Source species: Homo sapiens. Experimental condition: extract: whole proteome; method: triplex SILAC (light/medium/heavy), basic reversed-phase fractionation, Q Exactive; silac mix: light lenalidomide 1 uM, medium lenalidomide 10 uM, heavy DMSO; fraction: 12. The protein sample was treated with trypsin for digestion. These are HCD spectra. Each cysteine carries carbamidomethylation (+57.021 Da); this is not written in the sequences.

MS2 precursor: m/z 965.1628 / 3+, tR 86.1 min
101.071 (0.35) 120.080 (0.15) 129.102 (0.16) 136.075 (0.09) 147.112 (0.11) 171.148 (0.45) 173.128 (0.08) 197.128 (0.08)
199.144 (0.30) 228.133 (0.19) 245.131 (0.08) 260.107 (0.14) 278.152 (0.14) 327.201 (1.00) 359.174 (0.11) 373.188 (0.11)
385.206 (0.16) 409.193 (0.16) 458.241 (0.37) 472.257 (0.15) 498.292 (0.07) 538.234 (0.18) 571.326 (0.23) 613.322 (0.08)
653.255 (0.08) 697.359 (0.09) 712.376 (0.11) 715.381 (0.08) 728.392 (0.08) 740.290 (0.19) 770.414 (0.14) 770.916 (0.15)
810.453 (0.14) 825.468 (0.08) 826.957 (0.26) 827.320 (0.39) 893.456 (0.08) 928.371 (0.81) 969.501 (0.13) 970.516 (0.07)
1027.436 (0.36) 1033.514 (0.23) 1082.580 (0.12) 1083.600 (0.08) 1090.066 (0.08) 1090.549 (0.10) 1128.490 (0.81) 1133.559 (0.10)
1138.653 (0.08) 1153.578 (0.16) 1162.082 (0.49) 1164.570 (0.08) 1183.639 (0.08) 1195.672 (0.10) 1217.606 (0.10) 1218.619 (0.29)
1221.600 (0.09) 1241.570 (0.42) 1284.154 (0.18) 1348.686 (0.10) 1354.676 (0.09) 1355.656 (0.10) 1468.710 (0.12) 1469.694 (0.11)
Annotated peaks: 101.071 [imm Q], 129.102 [y1-H2O], 147.112 [y1], 171.148 [a2], 199.144 [b2], 228.133 [internal VQ], 245.131 [internal ML], 260.107 [internal QM], 278.152 [y2], 327.201 [b3], 359.174 [internal VQM], 373.188 [internal QML], 409.193 [y3], 458.241 [b4], 472.257 [internal VQML], 538.234 [y4], 571.326 [b5], 653.255 [y5], 697.359 [b7-H2O], 715.381 [b7], 740.290 [y6], 770.414 [b15++], 770.916 [b15++ iso1], 810.453 [b8-H2O], 826.957 [b16++], 827.320 [y7], 928.371 [y8], 1027.436 [y9], 1033.514 [y19++], 1090.066 [y20++], 1128.490 [y10], 1133.559 [y21++], 1153.578 [y22-NH3++], 1162.082 [y22++], 1183.639 [b12], 1218.619 [y23++], 1241.570 [y11], 1284.154 [y24++], 1354.676 [y12], 1468.710 [y13]
Best hit: VVQMLGSLGGQINKNLLTVTSSDEMMK
Certainty: high, 99%
Molecular formula: C122H213N33O41S3 | Error: -3.2 ppm | Explained intensity: 81% | Protein's organism: Homo sapiens | Stretches of unproven order: G9-I12, N13-K14